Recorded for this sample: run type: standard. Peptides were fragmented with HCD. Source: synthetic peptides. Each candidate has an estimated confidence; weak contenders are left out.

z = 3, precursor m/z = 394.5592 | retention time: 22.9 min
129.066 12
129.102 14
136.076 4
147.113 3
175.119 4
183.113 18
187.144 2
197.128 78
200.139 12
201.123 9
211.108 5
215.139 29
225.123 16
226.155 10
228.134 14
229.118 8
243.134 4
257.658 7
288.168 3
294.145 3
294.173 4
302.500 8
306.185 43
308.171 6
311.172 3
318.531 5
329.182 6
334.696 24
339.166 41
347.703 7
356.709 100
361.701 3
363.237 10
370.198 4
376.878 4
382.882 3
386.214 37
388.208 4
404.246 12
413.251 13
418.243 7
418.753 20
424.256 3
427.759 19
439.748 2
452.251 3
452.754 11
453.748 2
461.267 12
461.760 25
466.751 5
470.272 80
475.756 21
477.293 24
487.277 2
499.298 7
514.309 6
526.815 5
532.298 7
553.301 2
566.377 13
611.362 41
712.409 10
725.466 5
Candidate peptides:
* EINLTPKPNR (99%)
Elemental formula: C51H88N16O16 | Theoretical neutral mass: 1180.6564 Da | Precursor mass error: -0.5 ppm | Bond coverage: 8 of 9 | Order taken from the database: P8-N9
Fragment matches: 175.119 [y1] | 200.139 [internal IN-CO] | 215.139 [a2] | 225.123 [b2-H2O] | 226.155 [internal PK] | 228.134 [internal IN] | 243.134 [b2] | 257.658 [y4++] | 306.185 [y5++] | 329.182 [a3] | 339.166 [b3-H2O] | 347.703 [y6-H2O++] | 356.709 [y6++] | 386.214 [y3] | 404.246 [y7-H2O++] | 413.251 [y7++] | 424.256 [internal TPKP] | 452.251 [b4-H2O] | 461.267 [y8-H2O++] | 461.760 [y8-NH3++] | 470.272 [y8++] | 514.309 [y4] | 526.815 [y9++] | 553.301 [b5-H2O] | 611.362 [y5] | 712.409 [y6]